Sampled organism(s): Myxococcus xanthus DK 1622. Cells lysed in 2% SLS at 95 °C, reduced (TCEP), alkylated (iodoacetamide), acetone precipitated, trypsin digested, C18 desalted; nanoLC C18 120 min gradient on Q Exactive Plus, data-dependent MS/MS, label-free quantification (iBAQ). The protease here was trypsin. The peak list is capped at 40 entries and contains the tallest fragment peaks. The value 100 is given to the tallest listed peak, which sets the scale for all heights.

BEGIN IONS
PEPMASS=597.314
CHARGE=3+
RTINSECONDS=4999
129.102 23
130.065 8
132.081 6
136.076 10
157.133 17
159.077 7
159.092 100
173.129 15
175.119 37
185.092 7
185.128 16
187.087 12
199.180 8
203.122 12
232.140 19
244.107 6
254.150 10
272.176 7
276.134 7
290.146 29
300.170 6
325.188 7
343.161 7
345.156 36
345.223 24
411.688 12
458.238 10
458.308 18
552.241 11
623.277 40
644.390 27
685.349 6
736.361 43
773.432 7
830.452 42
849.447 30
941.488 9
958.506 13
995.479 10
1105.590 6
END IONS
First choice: LASAPSSAFQGEWLLGR (99%)
Modifications: none
Chemical formula: C81H124N22O24
Theoretical neutral mass: 1788.9159 Da
Bond coverage: 10 of 16
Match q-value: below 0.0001
Protein: Lipoprotein (MXAN_0659, Q1DEJ6)
Protein positions: 162-178
Species: Myxococcus xanthus
Order not shown by the fragments: L1-A2, S3-A8
Peaks accounted for: a2 = 157.133, internal-AS = 159.077, immonium W = 159.092, y1 = 175.119, internal-PS = 185.092, b2 = 185.128, y2 = 232.140, b3-18 = 254.150, internal-WL-28 = 272.176, internal-FQ = 276.134, internal-WL = 300.170, b4-18 = 325.188, internal-SAPS = 343.161, y3 = 345.223, y4 = 458.308, y5 = 644.390, b8 = 685.349, y6 = 773.432, y7 = 830.452, y8-17 = 941.488, y8 = 958.506, y9 = 1105.590